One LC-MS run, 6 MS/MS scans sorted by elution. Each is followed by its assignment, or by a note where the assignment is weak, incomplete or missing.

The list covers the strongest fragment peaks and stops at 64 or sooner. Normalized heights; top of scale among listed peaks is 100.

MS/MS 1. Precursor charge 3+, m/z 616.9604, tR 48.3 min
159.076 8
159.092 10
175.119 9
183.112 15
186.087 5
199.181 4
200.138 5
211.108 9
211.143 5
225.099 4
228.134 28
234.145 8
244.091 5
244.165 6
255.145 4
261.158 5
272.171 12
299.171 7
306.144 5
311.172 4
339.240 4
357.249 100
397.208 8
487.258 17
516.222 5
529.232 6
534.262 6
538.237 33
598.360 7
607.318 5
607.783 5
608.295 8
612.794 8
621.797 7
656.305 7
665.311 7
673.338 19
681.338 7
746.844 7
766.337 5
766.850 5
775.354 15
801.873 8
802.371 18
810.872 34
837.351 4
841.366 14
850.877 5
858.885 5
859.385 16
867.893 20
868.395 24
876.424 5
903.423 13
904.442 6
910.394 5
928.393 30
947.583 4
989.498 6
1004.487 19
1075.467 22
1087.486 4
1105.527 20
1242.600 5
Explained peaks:
  159.092 W immonium
  175.119 y1+
  186.087 internal NA
  200.138 a2+
  211.108 b2-NH3+
  225.099 internal SH
  228.134 b2+
  255.145 y2-NH3+
  272.171 y2+
  299.171 b3+
  487.258 y4+
  612.794 y10-H2O++
  621.797 y10++
  665.311 y11++
  673.338 y5+
  746.844 y12++
  775.354 y13++
  801.873 y14-H2O++
  802.371 y14-H2O++ isotope
  810.872 y14++
  858.885 y15-H2O++
  859.385 y15-NH3++
  867.893 y15++
  868.395 y15++ isotope
  903.423 y7+
  1004.487 y8+
  1105.527 y9+
Match: LNAGYSHTTTEWSQPR selected as M+1 [0.99]
Formula: C80H118N24O27
Calculated monoisotopic mass: 1846.8598 Da
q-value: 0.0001
Observed mass: 1847.859 Da (M+1 peak)

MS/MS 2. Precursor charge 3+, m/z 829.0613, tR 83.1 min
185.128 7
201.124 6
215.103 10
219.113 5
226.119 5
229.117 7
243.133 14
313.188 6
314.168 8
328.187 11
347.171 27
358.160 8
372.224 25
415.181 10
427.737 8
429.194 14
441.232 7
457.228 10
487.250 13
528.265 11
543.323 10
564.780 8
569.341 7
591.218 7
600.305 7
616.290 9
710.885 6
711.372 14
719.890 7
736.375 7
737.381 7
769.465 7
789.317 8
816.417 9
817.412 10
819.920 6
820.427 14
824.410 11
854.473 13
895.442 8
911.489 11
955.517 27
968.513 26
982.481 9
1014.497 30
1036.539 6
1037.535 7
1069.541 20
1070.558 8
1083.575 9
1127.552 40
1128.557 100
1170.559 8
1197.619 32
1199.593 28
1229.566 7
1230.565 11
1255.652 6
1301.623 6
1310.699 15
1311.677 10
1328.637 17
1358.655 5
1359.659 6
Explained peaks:
  372.224 y3+
  427.737 y8++
  591.218 b6+
  789.317 b8+
  854.473 y8+
  911.489 y9+
  968.513 y10+
  1229.566 b12+
  1230.565 b12+ isotope
  1255.652 y12+
Match: C[+57.0215]SATGNPTPTLEWTGGPSGQLPQK selected as M+1 [0.90]
Formula: C106H166N30O37S
Calculated monoisotopic mass: 2483.1751 Da
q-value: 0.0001
Observed mass: 2484.162 Da (M+1 peak)

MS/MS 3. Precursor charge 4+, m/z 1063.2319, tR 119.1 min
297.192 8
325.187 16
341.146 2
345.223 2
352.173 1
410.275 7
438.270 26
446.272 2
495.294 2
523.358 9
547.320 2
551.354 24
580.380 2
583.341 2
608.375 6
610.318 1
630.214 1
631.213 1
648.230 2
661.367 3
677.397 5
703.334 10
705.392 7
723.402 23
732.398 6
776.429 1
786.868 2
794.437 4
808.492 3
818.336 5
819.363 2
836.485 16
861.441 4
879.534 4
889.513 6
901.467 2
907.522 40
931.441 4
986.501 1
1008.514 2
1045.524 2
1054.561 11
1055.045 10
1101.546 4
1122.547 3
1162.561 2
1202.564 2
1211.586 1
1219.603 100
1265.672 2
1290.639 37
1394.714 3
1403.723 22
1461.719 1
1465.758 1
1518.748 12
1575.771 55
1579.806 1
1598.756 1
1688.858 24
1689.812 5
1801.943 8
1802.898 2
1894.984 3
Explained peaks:
  352.173 y7++
  630.214 b6-H2O+
  631.213 b6-NH3+
  648.230 b6+
  703.334 y7+
  786.868 y15++
  931.441 y9+
  1101.546 y11+
Match: MDDNTAPAIC[+57.0215]QPSAGVHIVMPGYYSPENMGLLDPATSDGR selected as M+2 [0.55]
Observed mass: 4248.898 Da (M+2 peak)

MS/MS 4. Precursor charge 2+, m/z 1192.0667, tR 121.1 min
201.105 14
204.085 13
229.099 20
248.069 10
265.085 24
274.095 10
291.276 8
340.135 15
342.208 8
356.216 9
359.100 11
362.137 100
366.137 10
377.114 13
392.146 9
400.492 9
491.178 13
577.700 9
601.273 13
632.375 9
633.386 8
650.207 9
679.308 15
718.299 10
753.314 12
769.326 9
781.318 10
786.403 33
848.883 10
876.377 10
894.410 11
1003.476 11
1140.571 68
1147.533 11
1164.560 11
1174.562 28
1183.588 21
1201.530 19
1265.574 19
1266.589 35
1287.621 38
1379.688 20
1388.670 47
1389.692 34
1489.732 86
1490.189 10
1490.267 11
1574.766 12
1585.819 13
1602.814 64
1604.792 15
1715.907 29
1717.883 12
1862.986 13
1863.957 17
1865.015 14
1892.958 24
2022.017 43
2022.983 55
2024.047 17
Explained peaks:
  201.105 internal PM-CO
  229.099 internal PM
  248.069 b2+
  265.085 y2+
  359.100 b3-H2O+
  362.137 y3+
  377.114 b3+
  491.178 y4+
  781.318 b7+
  876.377 b8-H2O+
  894.410 b8+
  1140.571 y10+
  1287.621 y11+
  1388.670 y12+
  1489.732 y13+
  1602.814 y14+
  1715.907 y15+
  1862.986 y16+
  1892.958 b17+
  2022.017 b18+
Match: C[+57.0215]SEGSFLLTTFPRPVTVEPMD [0.99]
Formula: C105H163N25O34S2
Calculated monoisotopic mass: 2382.1236 Da
Mass error: -2.0 ppm
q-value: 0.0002
Observed mass: 2382.119 Da

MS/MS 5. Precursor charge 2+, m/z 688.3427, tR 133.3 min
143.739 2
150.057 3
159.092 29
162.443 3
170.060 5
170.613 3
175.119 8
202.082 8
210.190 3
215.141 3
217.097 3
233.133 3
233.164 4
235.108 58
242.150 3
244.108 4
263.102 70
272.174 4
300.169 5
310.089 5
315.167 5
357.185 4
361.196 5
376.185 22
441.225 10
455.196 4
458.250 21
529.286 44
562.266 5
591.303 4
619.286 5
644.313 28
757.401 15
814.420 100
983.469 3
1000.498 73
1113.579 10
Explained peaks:
  159.092 W immonium
  175.119 y1+
  235.108 a2+
  244.108 internal WG
  263.102 b2+
  272.174 internal LW-CO
  300.169 internal LW
  361.196 y2+
  376.185 b3+
  441.225 y3-NH3+
  458.250 y3+
  529.286 y4+
  562.266 b4+
  619.286 b5+
  644.313 y5+
  757.401 y6+
  814.420 y7+
  983.469 y8-NH3+
  1000.498 y8+
  1113.579 y9+
Match: DFLWGLDAPWR [0.99]
Formula: C67H90N16O16
Calculated monoisotopic mass: 1374.6721 Da
Mass error: -0.9 ppm
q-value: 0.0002
Observed mass: 1374.671 Da

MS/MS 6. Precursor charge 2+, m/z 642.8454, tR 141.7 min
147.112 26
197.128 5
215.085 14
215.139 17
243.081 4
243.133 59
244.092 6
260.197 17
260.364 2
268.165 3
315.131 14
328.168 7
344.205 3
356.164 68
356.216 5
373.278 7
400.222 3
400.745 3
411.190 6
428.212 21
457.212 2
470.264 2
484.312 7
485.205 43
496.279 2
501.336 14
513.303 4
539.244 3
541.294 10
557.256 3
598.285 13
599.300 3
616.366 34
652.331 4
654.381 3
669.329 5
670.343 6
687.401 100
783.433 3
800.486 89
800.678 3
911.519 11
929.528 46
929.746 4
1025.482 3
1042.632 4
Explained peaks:
  147.112 y1+
  215.085 a2+
  215.139 internal LE-CO
  243.081 b2+
  243.133 internal LE
  244.092 internal DQ
  260.197 y2+
  315.131 internal ADQ
  328.168 a3+
  344.205 y6++
  356.164 b3+
  356.216 internal LEL
  373.278 y3+
  400.745 y7++
  428.212 internal LADQ
  457.212 a4+
  484.312 y4-NH3+
  485.205 b4+
  501.336 y4+
  513.303 y9-NH3++
  598.285 b5+
  616.366 y5+
  669.329 b6+
  687.401 y6+
  800.486 y7+
  911.519 y8-H2O+
  929.528 y8+
Match: C[+39.9949]VLELADQILK [0.75]
Observed mass: 1283.676 Da

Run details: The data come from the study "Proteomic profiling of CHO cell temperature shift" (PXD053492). Sample species: Cricetulus griseus. The sample: strain: CHO-K1 (monoclonal antibody producing); material: cells; medium: SFM-II; treatment: 37 °C (no shift). The digest was prepared with trypsin. Run on Orbitrap Eclipse, fragmented with HCD.